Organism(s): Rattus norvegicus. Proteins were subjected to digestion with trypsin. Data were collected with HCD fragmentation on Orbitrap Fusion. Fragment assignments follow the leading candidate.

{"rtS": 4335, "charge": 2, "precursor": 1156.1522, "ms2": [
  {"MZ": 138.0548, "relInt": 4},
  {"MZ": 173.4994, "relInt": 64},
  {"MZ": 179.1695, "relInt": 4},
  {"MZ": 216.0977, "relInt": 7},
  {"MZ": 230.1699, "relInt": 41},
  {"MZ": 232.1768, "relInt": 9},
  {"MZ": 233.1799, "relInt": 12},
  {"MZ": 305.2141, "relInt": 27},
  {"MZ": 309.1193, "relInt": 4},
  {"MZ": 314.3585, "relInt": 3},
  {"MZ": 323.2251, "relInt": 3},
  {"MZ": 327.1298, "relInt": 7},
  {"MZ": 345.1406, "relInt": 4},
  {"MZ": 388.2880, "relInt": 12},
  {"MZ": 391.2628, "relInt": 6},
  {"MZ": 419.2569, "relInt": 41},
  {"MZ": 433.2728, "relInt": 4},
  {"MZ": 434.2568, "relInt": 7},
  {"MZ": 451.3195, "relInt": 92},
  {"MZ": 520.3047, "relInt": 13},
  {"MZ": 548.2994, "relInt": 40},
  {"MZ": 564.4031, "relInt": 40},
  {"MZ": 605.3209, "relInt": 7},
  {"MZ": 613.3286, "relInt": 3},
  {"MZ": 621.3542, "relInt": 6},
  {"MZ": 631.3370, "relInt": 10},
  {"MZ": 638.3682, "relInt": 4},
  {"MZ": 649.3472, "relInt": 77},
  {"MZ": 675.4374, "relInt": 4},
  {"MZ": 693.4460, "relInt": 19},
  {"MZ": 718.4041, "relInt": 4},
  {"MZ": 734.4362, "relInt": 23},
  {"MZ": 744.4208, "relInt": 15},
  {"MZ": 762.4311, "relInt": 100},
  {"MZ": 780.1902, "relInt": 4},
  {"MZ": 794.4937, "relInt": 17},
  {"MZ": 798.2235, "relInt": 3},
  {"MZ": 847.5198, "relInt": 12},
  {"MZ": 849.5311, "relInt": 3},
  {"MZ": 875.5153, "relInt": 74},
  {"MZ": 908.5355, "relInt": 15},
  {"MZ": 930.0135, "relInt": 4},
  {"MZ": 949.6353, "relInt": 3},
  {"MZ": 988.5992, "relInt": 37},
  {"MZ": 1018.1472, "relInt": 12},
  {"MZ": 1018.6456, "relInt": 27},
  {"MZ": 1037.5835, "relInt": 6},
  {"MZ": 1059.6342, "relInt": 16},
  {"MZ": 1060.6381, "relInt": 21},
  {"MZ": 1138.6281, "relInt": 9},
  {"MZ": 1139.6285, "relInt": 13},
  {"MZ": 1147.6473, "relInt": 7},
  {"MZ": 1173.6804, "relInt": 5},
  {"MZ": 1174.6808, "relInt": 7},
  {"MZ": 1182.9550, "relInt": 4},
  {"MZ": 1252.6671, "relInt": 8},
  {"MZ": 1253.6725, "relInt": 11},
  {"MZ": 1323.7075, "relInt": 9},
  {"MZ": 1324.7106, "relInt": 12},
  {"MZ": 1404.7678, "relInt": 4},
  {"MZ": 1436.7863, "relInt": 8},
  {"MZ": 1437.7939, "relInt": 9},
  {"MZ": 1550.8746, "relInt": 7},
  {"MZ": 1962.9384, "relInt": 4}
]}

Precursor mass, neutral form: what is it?
M = (m/z − 1.00728) × 2 = 2310.290 Da.

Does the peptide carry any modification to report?
Yes, it is modified: a TMTpro tag on the N-terminus and a TMTpro tag on K15.

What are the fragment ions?
762.4311,b4
451.3195,y1
649.3472,b3
875.5153,b5
419.2569,b1
548.2994,b2
564.4031,y2
988.5992,b6
305.2141,tag ion
734.4362,a4
693.4460,y3
794.4937,y4
1059.6342,b7
744.4208,b4-H2O
908.5355,y5
520.3047,a2
1324.7106,y9 isotope
847.5198,a5
1253.6725,y8 isotope
631.3370,b3-H2O
1138.6281,y7
1437.7939,y10 isotope
1323.7075,y9
1252.6671,y8
1436.7863,y10
1147.6473,parent-NH3++
327.1298,int. NTE-H2O
1174.6808,b8 isotope
216.0977,int. NT
1037.5835,y6
391.2628,a1
621.3542,a3
1173.6804,b8
675.4374,y3-H2O
345.1406,int. NTE

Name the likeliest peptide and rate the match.
(tmtpro)-NETIILANTENTELK(tmtpro)
Certainty: very high
Next best: none

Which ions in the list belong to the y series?
y1, y2, y3, y4, y5, y6, y7, y8, y9 and y10.

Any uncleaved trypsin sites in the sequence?
No.

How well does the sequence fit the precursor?
Calculation gives m/z 1156.1537, hence an error of -1.3 ppm.